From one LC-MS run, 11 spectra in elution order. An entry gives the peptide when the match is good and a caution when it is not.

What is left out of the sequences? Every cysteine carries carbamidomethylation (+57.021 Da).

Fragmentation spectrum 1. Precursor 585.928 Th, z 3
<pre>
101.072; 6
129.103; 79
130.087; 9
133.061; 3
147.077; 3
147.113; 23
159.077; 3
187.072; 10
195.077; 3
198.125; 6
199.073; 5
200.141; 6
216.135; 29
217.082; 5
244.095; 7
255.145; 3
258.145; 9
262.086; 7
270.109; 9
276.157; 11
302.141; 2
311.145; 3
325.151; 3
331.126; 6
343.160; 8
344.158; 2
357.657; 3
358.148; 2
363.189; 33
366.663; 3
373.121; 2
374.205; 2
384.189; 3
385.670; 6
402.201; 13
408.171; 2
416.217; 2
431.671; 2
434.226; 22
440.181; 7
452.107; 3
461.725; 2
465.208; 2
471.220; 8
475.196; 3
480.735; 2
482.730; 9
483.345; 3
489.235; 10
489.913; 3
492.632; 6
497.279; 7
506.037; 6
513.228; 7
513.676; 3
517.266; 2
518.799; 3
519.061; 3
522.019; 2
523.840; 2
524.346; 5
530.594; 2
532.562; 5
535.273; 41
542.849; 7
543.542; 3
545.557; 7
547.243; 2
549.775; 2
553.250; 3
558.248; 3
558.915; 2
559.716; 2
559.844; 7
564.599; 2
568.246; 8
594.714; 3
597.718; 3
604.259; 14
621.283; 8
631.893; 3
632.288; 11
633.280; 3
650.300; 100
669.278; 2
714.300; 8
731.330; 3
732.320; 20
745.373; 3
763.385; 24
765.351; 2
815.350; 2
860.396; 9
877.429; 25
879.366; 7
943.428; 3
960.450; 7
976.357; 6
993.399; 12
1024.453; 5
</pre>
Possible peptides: {"SKGESN(+0.98)QM(+15.99)NLDTASEK": 0.95}
From protein: E3 ubiquitin-protein ligase RING2 (RNF2, Q99496)
Order not fixed by the main ion series: S1-K2, G3-E4
Fragment annotation:
101.07 Q immonium
129.10 y(1)-H2O
130.09 y(1)-NH3
147.11 y(1)
159.08 AS internal
187.07 GE internal
198.13 b(2)-H2O
199.07 ES-H2O internal
216.14 b(2)
217.08 ES internal
244.10 N(+0.98)Q internal
255.15 b(3)-H2O
258.15 y(2)-H2O
262.09 M(+15.99)N internal
276.16 y(2)
331.13 SN(+0.98)Q internal
343.16 NLD internal
357.66 b(7)-H2O++
358.15 b(7)-NH3++
363.19 y(3)
366.66 b(7)++
374.21 a(4)
384.19 b(4)-H2O
402.20 b(4)
416.22 y(4)-H2O
431.67 b(8)-NH3++
434.23 y(4)
440.18 b(8)++
471.22 b(5)-H2O
489.24 b(5)
517.27 y(5)-H2O
535.27 y(5)
564.60 prec-CH4SO+++
568.25 y(10)-NH3++
604.26 b(6)
632.29 y(6)-H2O
633.28 y(6)-NH3
650.30 y(6)
669.28 y(12)-NH3++
714.30 b(7)-H2O
732.32 b(7)
745.37 y(7)-H2O
763.39 y(7)
860.40 y(8)-NH3
877.43 y(8)
993.40 b(9)

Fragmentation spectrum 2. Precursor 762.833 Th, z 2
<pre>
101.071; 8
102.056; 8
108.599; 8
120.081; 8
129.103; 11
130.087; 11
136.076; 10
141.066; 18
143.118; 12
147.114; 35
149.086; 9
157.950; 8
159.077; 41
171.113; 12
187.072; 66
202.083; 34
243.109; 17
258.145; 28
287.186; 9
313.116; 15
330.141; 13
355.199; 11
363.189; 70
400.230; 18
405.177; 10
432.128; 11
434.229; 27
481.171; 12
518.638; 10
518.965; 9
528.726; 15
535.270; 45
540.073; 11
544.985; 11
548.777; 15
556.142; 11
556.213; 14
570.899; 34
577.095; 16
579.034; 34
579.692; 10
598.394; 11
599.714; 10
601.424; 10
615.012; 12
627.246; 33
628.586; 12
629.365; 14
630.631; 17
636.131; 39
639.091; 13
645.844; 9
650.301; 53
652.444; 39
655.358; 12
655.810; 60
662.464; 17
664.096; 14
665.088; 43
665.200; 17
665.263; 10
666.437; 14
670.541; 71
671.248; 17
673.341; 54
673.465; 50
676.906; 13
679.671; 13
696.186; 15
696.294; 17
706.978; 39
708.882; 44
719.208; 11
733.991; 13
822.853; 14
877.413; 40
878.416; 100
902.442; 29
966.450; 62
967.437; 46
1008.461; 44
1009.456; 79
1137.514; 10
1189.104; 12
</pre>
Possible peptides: {"GESNQMN(+0.98)LDTASEK": 0.95}
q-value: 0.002
From protein: E3 ubiquitin-protein ligase RING2 (RNF2, Q99496)
Order not fixed by the main ion series: G1-E2, S3-N4, N7-L8, S12-E13
Fragment annotation:
101.07 Q immonium
102.06 E immonium
129.10 y(1)-H2O
130.09 y(1)-NH3
147.11 y(1)
159.08 a(2)
187.07 b(2)
258.15 y(2)-H2O
330.14 SNQ internal
363.19 y(3)
434.23 y(4)
535.27 y(5)
650.30 y(6)
878.42 y(8)
1009.46 y(9)
1137.51 y(10)

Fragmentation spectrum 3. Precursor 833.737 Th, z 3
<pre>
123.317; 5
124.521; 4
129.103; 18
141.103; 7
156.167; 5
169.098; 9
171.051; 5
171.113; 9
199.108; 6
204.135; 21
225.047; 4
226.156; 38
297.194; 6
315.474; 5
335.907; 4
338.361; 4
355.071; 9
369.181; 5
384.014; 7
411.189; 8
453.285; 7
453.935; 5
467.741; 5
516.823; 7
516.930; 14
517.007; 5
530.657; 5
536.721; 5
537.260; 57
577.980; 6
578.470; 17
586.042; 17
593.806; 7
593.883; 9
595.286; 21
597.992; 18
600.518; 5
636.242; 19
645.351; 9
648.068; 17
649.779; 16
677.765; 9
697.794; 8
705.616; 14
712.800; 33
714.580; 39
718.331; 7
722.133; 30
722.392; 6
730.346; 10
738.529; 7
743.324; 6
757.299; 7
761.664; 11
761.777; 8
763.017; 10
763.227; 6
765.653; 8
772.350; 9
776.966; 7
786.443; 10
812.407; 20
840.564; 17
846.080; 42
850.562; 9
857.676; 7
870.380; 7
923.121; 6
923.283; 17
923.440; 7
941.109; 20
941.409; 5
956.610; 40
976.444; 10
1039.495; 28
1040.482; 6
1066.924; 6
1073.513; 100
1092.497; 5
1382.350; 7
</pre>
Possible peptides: {"APKPPTDGSTSPTSTPSEDQEALGK as its M+1 isotope": 0.90}
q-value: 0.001
From protein: Lysine-specific demethylase 2B (KDM2B, Q8NHM5)
Order not fixed by the main ion series: A1-P2, P4-S11, P12-T15, S17-D19, Q20-L23, G24-K25
Fragment annotation:
129.10 y(1)-H2O
141.10 a(2)
169.10 b(2)
204.14 y(2)
297.19 b(3)
411.19 PPTD internal
467.74 b(10)-H2O++
537.26 y(10)++
645.35 y(6)
730.35 y(14)++
976.44 y(9)
1039.50 b(11)
1073.51 y(10)
1092.50 y(22)-H2O++

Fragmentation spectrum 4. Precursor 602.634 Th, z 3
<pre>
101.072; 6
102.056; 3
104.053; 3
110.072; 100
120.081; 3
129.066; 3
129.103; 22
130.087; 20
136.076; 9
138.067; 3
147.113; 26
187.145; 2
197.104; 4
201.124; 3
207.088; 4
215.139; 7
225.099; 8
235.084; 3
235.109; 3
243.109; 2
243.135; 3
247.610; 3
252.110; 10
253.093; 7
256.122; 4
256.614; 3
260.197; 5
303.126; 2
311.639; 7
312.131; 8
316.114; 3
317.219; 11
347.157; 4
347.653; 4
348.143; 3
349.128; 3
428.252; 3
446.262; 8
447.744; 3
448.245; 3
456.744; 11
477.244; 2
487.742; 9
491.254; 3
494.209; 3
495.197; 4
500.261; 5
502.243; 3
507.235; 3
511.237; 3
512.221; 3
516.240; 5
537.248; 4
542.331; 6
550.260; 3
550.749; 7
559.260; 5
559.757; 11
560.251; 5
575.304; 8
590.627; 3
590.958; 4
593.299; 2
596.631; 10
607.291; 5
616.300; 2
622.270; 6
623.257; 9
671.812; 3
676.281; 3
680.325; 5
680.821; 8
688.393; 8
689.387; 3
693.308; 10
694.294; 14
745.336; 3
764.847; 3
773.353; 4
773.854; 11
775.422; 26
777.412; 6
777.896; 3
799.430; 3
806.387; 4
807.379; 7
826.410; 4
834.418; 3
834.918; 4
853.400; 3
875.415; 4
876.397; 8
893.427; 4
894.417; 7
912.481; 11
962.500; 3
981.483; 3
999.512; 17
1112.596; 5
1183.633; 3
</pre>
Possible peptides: {"HNNQQ(+0.98)ALSHSIEEGLK": 0.35, "HNN(+0.98)QQALSHSIEEGLK": 0.30, "HNNQ(+0.98)QALSHSIEEGLK": 0.30, "HN(+0.98)NQQALSHSIEEGLK": 0.05}
The site of the modification is ambiguous.
From protein: E3 ubiquitin-protein ligase RING2 (RNF2, Q99496)
Fragment annotation for the first candidate:
101.07 Q immonium
102.06 E immonium
110.07 H immonium
129.10 y(1)-H2O
130.09 y(1)-NH3
147.11 y(1)
197.10 SH-CO internal
201.12 LS internal
207.09 SH-H2O internal
215.14 IE-CO internal
225.10 SH internal
235.08 b(2)-NH3
243.11 NQ internal
243.14 IE internal
247.61 b(4)++
252.11 b(2)
260.20 y(2)
303.13 b(5)-H2O++
312.13 b(5)++
316.11 EEG internal
317.22 y(3)
347.65 b(6)++
348.14 b(3)-H2O
349.13 b(3)-NH3
428.25 y(4)-H2O
446.26 y(4)
447.74 y(8)-H2O++
448.25 y(8)-H2O++ isotope
456.74 y(8)++
491.25 y(9)-H2O++
494.21 b(4)
500.26 y(9)++
507.24 b(9)-H2O++
516.24 b(9)++
550.75 b(10)-H2O++
559.76 b(10)++
575.30 y(5)
596.63 prec-H2O+++
607.29 b(11)-H2O++
616.30 b(11)++
623.26 b(5)
671.81 b(12)-H2O++
676.28 b(6)-H2O
680.82 b(12)++
688.39 y(6)
694.29 b(6)
745.34 b(13)++
764.85 b(14)-H2O++
773.85 b(14)++
775.42 y(7)
777.90 y(14)++
807.38 b(7)
826.41 y(15)-NH3++
834.92 y(15)++
876.40 b(8)-H2O
894.42 b(8)
912.48 y(8)
999.51 y(9)
1112.60 y(10)
1183.63 y(11)

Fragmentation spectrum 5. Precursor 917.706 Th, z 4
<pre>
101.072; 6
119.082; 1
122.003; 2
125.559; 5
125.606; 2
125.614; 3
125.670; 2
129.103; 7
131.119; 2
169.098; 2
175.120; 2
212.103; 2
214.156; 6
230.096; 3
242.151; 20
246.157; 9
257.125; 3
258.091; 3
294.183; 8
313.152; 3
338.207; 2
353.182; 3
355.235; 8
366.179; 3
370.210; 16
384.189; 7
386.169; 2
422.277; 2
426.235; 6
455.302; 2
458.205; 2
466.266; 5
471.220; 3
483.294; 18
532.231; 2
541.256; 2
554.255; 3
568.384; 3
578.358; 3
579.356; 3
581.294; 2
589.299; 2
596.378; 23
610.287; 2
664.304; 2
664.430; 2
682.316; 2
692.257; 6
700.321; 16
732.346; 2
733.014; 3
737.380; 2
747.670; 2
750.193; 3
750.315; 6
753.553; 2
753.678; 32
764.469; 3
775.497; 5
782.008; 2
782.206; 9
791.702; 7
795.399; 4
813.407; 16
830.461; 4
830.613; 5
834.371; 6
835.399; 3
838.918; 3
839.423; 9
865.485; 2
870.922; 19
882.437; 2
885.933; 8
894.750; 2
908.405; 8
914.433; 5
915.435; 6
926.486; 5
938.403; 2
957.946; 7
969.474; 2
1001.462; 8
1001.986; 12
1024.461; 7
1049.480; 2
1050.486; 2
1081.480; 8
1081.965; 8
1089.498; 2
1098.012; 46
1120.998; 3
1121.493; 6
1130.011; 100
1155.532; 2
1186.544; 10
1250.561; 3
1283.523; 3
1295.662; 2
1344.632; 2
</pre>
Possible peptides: {"LQQLLPASQSTQLPCSSSPQETTQSRPM(+15.99)PPEAR as its M+1 isotope": 0.98}
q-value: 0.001
From protein: BCL-6 corepressor (BCOR, Q6W2J9)
Order not fixed by the main ion series: L1-Q2, P6-A7, S8-Q9, S10-T11, P19-R26, P27-E31
Fragment annotation:
101.07 Q immonium
169.10 PA internal
175.12 y(1)
214.16 a(2)
230.10 PC-CO internal
242.15 b(2)
246.16 y(2)
257.13 QQ internal
258.09 PC internal
313.15 SPQ internal
353.18 b(3)-NH3
355.24 QLL internal
370.21 b(3)
384.19 PASQ internal
455.30 a(4)
458.21 LPCS internal
466.27 b(4)-NH3
471.22 PASQS internal
483.29 b(4)
568.38 a(5)
578.36 b(5)-H2O
579.36 b(5)-NH3
596.38 b(5)
753.68 y(20)+++
764.47 b(7)
813.41 y(7)
838.92 y(15)-CH4SO++
839.42 y(15)-CH4SO++ isotope
870.92 y(15)++
882.44 y(16)-CH4SO++
914.43 y(16)++
957.95 y(17)++
969.47 y(18)-CH4SO++
1001.46 y(18)++
1024.46 y(28)+++
1049.48 y(19)-CH4SO++
1081.48 y(19)++
1098.01 y(20)-CH4SO++
1121.00 y(20)-H2O++
1121.49 y(20)-NH3++
1130.01 y(20)++
1186.54 y(21)++
1250.56 y(22)++
1344.63 y(24)++

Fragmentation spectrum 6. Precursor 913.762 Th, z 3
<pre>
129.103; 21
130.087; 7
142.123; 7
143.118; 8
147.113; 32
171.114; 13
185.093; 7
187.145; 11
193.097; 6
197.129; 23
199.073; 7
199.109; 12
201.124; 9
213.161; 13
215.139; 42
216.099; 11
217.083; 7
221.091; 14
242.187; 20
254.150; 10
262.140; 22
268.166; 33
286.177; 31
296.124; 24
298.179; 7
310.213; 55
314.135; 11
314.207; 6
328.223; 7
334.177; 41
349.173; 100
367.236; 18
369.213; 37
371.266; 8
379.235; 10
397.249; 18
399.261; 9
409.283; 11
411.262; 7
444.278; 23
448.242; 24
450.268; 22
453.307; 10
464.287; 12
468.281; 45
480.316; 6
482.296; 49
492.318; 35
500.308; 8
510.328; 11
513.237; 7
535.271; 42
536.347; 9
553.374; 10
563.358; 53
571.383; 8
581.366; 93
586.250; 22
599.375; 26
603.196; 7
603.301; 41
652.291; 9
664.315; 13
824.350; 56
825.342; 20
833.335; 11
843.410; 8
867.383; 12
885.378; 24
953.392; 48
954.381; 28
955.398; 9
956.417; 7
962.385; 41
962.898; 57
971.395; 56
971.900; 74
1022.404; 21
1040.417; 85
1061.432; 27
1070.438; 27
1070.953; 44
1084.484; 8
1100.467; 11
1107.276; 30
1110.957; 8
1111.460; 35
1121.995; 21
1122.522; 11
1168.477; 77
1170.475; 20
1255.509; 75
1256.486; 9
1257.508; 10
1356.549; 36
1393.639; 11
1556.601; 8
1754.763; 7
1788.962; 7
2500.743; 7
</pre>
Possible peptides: {"LTLATVPTPSEGTNTSGASECESVSDK as its M+1 isotope": 0.80, "LTLATVPTPSEGTN(+0.98)TSGASECESVSDK": 0.20}
Either deamidation, or the instrument picked a heavier isotope.
From protein: Polycomb group RING finger protein 2 (PCGF2, P35227)
Fragment annotation for the first candidate:
129.10 y(1)-H2O
130.09 y(1)-NH3
147.11 y(1)
171.11 PT-CO internal
185.09 PS internal
187.15 a(2)
197.13 b(2)-H2O
199.07 SE-H2O internal
199.11 PT internal
201.12 TV internal
215.14 b(2)
216.10 TN internal
217.08 SE internal
262.14 y(2)
268.17 TLA-H2O internal
286.18 TLA internal
296.12 PSE-H2O internal
298.18 TVP internal
310.21 b(3)-H2O
314.14 PSE internal
328.22 b(3)
349.17 y(3)
369.21 ATVP internal
371.27 a(4)
399.26 b(4)
448.24 y(4)
482.30 b(5)-H2O
500.31 b(5)
535.27 y(5)
571.38 a(6)
581.37 b(6)-H2O
586.25 PSEGTN internal
599.38 b(6)
664.32 y(6)
824.35 y(7)
953.39 y(8)
962.39 y(19)-H2O++
962.90 y(19)-NH3++
971.40 y(19)++
971.90 y(19)++ isotope
1022.40 y(9)-H2O
1040.42 y(9)
1111.46 y(10)
1168.48 y(11)
1255.51 y(12)
1356.55 y(13)

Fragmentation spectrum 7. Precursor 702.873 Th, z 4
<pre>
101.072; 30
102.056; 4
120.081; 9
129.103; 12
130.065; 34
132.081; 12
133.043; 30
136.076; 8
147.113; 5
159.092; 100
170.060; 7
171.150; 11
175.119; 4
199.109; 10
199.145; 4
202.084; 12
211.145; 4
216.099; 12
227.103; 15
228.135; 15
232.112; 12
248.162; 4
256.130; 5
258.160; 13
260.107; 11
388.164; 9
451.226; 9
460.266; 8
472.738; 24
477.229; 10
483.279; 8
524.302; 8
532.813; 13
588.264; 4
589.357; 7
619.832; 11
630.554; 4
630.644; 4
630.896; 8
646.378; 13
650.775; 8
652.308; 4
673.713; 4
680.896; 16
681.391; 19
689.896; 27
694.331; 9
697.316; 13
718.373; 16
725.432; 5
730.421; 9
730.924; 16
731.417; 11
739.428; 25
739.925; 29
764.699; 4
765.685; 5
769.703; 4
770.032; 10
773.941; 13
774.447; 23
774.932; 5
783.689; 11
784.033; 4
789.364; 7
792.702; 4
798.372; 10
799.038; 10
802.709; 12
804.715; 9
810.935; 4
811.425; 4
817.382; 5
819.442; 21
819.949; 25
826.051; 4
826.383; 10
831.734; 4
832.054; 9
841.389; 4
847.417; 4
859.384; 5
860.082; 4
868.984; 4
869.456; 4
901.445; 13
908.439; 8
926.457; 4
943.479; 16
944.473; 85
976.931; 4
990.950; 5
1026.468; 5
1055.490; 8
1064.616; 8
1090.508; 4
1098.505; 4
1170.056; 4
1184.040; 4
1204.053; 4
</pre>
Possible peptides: {"KRPLLDNQVINSVCVQPELQNN(+0.98)TK": 0.50, "KRPLLDNQVINSVCVQPELQN(+0.98)NTK": 0.50}
The site of the modification is ambiguous.
From protein: Polyhomeotic-like protein 3 (PHC3, Q8NDX5)
Fragment annotation for the first candidate:
101.07 Q immonium
102.06 E immonium
129.10 y(1)-H2O
133.04 C(cam) immonium
147.11 y(1)
248.16 y(2)
388.16 CVQ internal
460.27 b(12)+++
472.74 y(8)++
477.23 y(4)
483.28 b(8)++
524.30 b(9)-NH3++
532.81 b(9)++
588.26 y(5)-NH3
589.36 b(10)++
646.38 b(11)++
680.90 b(12)-H2O++
681.39 b(12)-NH3++
689.90 b(12)++
697.32 PELQNN(+0.98) internal
718.37 y(6)
730.42 b(13)-H2O++
730.92 b(13)-NH3++
739.43 b(13)++
739.93 b(13)++ isotope
810.94 b(14)-NH3++
819.44 b(14)++
819.95 b(14)++ isotope
847.42 y(7)
868.98 b(15)++
926.46 y(8)-H2O
944.47 y(8)
1055.49 y(9)-NH3
1064.62 b(9)

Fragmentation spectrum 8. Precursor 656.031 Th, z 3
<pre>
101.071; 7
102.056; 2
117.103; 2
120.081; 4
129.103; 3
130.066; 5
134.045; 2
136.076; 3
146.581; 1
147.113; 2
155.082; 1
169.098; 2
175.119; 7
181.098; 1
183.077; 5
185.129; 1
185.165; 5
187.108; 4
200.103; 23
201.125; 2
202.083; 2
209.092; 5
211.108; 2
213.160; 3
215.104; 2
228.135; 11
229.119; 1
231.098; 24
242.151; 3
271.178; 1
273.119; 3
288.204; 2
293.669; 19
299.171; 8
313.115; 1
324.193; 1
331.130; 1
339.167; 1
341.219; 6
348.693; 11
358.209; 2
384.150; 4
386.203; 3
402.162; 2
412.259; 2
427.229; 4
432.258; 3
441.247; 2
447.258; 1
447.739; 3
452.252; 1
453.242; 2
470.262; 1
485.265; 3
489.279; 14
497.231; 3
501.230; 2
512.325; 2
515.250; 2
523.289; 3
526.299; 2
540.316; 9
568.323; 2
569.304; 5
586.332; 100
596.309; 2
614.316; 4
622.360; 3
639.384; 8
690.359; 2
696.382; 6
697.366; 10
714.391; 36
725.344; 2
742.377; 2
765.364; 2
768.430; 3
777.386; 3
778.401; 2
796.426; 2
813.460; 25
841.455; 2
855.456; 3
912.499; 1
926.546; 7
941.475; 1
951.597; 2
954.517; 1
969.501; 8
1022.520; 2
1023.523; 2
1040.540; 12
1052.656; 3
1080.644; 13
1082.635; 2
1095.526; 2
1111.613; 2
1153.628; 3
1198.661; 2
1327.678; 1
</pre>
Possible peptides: {"QVQ(+0.98)LVQSGGGVVQPGRSLR": 0.35, "Q(+0.98)VQLVQSGGGVVQPGRSLR": 0.15, "anything else": 0.50}
The site of the modification is ambiguous.
Fragment annotation for the first candidate:
101.07 a(1)
175.12 y(1)
211.11 b(2)-NH3
228.14 b(2)
271.18 y(2)-NH3
288.20 y(2)
339.17 b(3)-H2O
358.21 y(3)-NH3
452.25 b(4)-H2O
453.24 b(4)-NH3
470.26 b(4)
526.30 y(10)-NH3++
796.43 b(16)++
813.46 y(7)
841.46 b(8)
1153.63 b(12)

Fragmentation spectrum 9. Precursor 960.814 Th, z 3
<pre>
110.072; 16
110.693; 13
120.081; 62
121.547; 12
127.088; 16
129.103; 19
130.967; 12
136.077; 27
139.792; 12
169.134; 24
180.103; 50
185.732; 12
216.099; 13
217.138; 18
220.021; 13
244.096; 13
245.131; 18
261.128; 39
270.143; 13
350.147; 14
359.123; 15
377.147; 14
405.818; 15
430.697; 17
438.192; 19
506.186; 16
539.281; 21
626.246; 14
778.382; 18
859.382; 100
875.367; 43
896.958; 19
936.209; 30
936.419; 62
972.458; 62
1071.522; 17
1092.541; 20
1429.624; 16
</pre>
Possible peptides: {"LM(+15.99)LNPQHVQLLFDNEVLPDHMTMK as its M+1 isotope": 0.80, "anything else": 0.20}
Fragment annotation:
110.07 H immonium
120.08 F immonium
129.10 y(1)-H2O
261.13 b(2)
350.15 PDH internal
377.15 FDN internal
506.19 FDNE internal
539.28 b(9)++
859.38 y(7)
972.46 y(8)
1071.52 y(9)
1429.62 y(12)

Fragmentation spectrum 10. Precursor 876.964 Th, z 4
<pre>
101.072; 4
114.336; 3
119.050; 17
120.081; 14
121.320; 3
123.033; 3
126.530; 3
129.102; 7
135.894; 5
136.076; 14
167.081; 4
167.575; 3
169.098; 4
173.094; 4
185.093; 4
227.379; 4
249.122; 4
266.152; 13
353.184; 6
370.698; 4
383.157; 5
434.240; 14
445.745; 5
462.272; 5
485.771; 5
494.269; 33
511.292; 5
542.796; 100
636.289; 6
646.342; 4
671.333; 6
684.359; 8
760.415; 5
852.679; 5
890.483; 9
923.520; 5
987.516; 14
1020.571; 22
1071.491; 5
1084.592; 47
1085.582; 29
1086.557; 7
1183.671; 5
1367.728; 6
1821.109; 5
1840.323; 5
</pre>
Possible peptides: {"AESVANVNANTPSSELVALTPAPSVPPPTLAM(+15.99)VSR as its M+1 isotope": 0.60, "anything else": 0.40}
Fragment annotation:
167.08 PS-H2O internal
169.10 PA internal
173.09 a(2)
185.09 PS internal
266.15 PAP internal
353.18 PAPS internal
445.75 y(8)++
462.27 y(9)-CH4SO++
494.27 y(9)++
542.80 y(10)++
671.33 b(7)
684.36 y(13)++
890.48 y(8)
987.52 y(9)
1071.49 b(11)
1084.59 y(10)
1183.67 y(11)
1367.73 y(13)

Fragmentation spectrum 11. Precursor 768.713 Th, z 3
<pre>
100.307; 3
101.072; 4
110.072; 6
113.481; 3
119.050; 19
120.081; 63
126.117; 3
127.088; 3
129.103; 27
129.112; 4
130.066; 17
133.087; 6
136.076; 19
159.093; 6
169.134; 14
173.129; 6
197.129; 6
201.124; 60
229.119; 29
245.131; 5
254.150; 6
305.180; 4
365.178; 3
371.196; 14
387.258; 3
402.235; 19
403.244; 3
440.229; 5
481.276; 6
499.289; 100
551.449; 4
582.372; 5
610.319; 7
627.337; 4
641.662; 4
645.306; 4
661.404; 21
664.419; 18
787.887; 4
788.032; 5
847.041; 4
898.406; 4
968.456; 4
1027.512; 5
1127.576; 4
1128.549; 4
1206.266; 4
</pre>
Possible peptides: {"DIFPVGWCSLTGDN(+0.98)LQPPGTK as its M+1 isotope": 0.70, "DIFPVGWCSLTGDNLQPPGTK as its M+2 isotope": 0.15, "anything else": 0.15}
Either deamidation, or the instrument picked a heavier isotope.
From protein: Polycomb protein SCMH1 (SCMH1, Q96GD3)
Fragment annotation for the first candidate:
101.07 Q immonium
120.08 F immonium
129.10 y(1)-H2O
159.09 W immonium
169.13 PV-CO internal
197.13 PV internal
201.12 a(2)
229.12 b(2)
245.13 FP internal
254.15 PVG internal
305.18 y(3)
402.24 y(4)
440.23 PVGW internal
481.28 y(5)-H2O
499.29 y(5)
610.32 y(6)-NH3
627.34 y(6)
1027.51 y(10)
1128.55 y(11)

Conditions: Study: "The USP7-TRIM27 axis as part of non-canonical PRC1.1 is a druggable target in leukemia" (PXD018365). The sample under study is from Homo sapiens. GFP-Trap pull-downs from K562 nuclear extracts; short NuPAGE run, single-slice in-gel trypsin digestion; nano-LC C18 (50 cm) 90 min gradient on Q Exactive Plus, data-dependent top-10 HCD; MaxQuant LFQ/iBAQ. Experimental condition: strain: K562; genotype: expressing GFP-RING1B; treatment: vehicle (DMSO); extract: GFP-Trap pull-down. Digestion of the proteins employed trypsin. Peptides were fragmented with HCD.